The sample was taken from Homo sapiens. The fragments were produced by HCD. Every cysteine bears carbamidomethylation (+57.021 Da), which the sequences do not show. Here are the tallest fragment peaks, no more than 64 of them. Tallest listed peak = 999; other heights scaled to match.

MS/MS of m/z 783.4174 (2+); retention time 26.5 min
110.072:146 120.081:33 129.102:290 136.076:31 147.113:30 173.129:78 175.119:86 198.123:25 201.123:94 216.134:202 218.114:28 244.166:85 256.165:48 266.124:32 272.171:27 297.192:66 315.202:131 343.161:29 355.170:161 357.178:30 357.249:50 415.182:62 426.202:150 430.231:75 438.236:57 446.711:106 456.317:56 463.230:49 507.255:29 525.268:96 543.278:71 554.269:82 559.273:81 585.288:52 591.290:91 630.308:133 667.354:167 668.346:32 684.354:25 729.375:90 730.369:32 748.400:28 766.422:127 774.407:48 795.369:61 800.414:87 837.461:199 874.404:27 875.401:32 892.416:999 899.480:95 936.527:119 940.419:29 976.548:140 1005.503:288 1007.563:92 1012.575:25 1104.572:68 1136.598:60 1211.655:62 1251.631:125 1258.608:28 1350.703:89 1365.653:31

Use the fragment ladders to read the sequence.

The precursor appears at m/z 783.4174 with charge 2+; its neutral mass is 1564.820 Da.

The y ladder begins at 19.018 (water plus a proton) and is read from the C-terminus:
y2 218.114: +199.096 = a gap that could be A + Q
y3 355.170: +137.056 = H
y4 426.202: +71.032 = A
y5 554.269: +128.067 = Q
y6 667.354: +113.085 = L/I
y7 766.422: +99.068 = V
y8 837.461: +71.039 = A
y9 936.527: +99.066 = V
y10 1007.563: +71.036 = A
y11 1136.598: +129.035 = E
y12 1251.631: +115.033 = D
y13 1350.703: +99.072 = V
Last y ion to MH+: 215.12 = a gap that could be K + S

b series, N-terminal residue first, counted from a proton (1.007):
b2 216.134: +215.127 = a gap that could be K + S
b3 315.202: +99.068 = V
b4 430.231: +115.029 = D
b5 559.273: +129.042 = E
b6 630.308: +71.035 = A
b7 729.375: +99.067 = V
b8 800.414: +71.039 = A
b9 899.480: +99.066 = V
b10 1012.575: +113.095 = L/I
b12 1211.655: +199.080 = a gap that could be A + Q
Between the last b ion and the whole peptide (MH+ - H2O): 336.16 = residues not identified by this step

Combined: [gap 215.127]VDEAVAVLQAH[gap 199.096]. These steps give only the mass of each gap. Any L could be I.

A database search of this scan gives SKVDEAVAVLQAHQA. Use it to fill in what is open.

The gap of 215.127 is SK, calculated 215.127.
The gap of 199.096 is QA, calculated 199.096.
Its calculated mass is 1564.821 Da, and the precursor gives 1564.820.

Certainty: high
Peak labels:
mz,ion
216.134,b2+
837.461,y8+
667.354,y6+
355.170,y3+
426.202,y4+
110.072,imm H
630.308,b6+
315.202,b3+
766.422,y7+
1251.631,y12+
936.527,y9+
899.480,b9+
1007.563,y10+
729.375,b7+
1350.703,y13+
800.414,b8+
554.269,y5+
559.273,b5+
430.231,b4+
297.192,b3-H2O+
1211.655,b12+
415.182,internal VDEA
1136.598,y11+
774.407,p-H2O++
730.369,b14-NH3++
266.124,internal HQ
218.114,y2+
1012.575,b10+
198.123,b2-H2O+